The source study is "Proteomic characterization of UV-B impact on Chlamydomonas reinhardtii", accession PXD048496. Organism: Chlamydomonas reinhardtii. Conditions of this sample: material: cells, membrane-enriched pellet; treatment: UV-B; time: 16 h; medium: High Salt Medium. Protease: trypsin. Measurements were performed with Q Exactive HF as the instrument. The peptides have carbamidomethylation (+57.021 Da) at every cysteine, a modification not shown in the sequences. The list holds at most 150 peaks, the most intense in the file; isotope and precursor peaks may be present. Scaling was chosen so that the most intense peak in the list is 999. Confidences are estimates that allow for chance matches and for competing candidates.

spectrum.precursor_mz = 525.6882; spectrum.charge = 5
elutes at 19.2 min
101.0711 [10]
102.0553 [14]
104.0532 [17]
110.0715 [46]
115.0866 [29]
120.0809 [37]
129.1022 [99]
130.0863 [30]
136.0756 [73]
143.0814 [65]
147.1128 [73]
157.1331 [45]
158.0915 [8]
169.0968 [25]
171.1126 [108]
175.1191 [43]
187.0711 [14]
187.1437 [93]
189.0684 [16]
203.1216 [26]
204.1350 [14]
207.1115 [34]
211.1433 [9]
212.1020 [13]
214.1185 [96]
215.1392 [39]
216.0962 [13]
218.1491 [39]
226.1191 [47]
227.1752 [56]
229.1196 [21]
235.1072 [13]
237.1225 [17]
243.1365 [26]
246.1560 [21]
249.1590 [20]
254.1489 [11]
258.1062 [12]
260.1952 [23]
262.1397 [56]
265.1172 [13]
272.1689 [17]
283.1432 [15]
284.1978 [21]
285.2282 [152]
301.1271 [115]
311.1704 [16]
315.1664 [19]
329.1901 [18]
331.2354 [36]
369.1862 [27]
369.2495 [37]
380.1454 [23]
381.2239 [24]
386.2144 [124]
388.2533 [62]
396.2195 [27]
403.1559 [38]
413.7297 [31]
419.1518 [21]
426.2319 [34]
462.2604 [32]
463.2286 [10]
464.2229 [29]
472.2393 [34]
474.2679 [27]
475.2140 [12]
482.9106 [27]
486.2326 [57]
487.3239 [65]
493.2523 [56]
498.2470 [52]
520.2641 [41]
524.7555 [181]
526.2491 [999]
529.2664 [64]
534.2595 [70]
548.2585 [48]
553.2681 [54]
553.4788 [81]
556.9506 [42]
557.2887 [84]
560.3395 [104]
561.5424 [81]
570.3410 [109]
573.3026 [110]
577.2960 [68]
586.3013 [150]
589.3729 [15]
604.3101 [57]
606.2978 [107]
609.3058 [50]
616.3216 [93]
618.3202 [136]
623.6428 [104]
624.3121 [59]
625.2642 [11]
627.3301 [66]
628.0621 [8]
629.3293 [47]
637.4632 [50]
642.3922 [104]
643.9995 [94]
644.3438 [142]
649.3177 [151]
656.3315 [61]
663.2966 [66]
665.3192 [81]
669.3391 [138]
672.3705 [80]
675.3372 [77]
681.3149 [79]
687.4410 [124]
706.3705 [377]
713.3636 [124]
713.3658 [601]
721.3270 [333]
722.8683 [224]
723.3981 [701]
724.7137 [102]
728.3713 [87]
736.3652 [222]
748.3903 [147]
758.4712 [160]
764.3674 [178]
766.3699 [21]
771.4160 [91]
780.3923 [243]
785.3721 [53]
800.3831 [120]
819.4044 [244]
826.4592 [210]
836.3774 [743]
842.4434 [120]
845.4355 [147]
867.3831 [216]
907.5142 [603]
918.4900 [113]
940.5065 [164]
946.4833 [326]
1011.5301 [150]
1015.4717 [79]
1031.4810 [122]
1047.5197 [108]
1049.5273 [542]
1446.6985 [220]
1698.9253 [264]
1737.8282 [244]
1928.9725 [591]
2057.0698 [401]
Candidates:
1) AVIVANKDDGSSVRPYGHATVVGLAK: probable, 90%
PTMs: none; Error: -1.4 ppm; Explained intensity: 17%; Protein: 60S ribosomal protein L27 (CHLRE_17g701650v5, A8IQC1); Organism: Chlamydomonas reinhardtii; Stretches of unproven order: A1-V2, V4-N6, G10-G17, T20-V21
Identified fragments: 110.0715 immonium H | 129.1022 y1-H2O | 130.0863 y1-NH3 | 136.0756 immonium Y | 147.1128 y1 | 171.1126 b2 | 218.1491 y2 | 284.1978 b3 | 331.2354 y3 | 388.2533 y4 | 487.3239 y5 | 577.2960 b17+++ | 687.4410 y7 | 713.3658 b21+++ | 758.4712 y8 | 1698.9253 y17 | 1928.9725 y19 | 2057.0698 y20